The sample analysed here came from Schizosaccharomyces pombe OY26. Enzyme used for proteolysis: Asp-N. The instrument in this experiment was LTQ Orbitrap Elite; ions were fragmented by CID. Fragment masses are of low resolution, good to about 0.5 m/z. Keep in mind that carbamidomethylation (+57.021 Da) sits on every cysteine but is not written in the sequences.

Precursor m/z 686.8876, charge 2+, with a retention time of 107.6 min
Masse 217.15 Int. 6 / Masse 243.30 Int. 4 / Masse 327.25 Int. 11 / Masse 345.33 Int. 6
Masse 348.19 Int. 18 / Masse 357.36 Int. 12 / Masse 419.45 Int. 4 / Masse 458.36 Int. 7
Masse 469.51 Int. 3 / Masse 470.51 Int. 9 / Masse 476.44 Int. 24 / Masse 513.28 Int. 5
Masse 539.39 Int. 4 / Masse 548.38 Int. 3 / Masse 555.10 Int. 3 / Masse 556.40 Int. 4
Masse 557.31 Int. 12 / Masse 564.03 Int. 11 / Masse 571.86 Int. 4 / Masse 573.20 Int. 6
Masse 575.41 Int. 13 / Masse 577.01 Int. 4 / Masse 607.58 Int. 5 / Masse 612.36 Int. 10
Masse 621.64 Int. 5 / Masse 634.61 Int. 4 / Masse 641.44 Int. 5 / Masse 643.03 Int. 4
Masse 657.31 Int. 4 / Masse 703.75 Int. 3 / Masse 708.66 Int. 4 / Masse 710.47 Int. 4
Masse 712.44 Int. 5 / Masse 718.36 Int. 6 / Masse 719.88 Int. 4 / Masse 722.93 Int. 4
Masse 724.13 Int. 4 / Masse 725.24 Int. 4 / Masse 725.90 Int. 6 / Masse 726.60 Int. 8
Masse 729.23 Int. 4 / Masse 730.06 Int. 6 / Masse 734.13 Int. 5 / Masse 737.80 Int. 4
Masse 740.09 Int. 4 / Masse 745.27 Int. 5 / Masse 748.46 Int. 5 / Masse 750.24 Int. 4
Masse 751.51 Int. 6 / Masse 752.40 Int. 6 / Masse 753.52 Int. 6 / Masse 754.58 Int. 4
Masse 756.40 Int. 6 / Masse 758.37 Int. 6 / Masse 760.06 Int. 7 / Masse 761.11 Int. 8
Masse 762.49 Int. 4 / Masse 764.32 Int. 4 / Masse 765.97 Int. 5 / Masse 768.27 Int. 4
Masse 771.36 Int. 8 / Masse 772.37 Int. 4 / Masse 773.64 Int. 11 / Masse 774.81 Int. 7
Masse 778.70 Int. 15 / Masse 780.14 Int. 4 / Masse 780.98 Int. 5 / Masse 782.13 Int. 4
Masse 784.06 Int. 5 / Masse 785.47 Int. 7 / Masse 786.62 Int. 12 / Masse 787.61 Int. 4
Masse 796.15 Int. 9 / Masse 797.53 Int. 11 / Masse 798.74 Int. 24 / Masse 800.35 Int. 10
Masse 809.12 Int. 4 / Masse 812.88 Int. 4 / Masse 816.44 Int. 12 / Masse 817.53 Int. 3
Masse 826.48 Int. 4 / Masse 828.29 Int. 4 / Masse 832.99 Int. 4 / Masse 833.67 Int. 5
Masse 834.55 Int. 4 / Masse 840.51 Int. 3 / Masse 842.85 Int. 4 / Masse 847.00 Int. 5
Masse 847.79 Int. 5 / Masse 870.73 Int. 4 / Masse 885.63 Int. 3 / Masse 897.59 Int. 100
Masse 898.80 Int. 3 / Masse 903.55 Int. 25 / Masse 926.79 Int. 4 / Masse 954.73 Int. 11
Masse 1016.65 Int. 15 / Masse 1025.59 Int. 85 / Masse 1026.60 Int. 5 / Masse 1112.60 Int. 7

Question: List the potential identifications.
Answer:
1. DLQISKLVGASEL: 99%

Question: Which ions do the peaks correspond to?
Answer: 897.59 = b8 | 1025.59 = b10 | 903.55 = y9 | 476.44 = y5 | 348.19 = y3 | 1016.65 = y10 | 575.41 = y6 | 357.36 = b3 | 816.44 = y8 | 557.31 = b5 | 564.03 = y11-H2O^2 | 954.73 = b9 | 470.51 = b4 | 1112.60 = b11 | 1026.60 = b10+i | 539.39 = b5-H2O | 885.63 = y9-H2O | 817.53 = y8+i

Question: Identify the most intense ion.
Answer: m/z: 897.59 | Ion: b8 | Description: the first 8 residues (DLQISKLV), charge 1+

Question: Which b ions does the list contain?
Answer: b3, b4, b5, b8, b9, b10 and b11.

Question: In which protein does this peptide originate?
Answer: Carbamoyl phosphate synthase arginine-specific large chain, mitochondrial (arg4, O94313), residues 569 to 581.

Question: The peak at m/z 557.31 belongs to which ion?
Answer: At m/z 557.31 the ion is b5, which denotes the first 5 residues (DLQIS), charge 1+.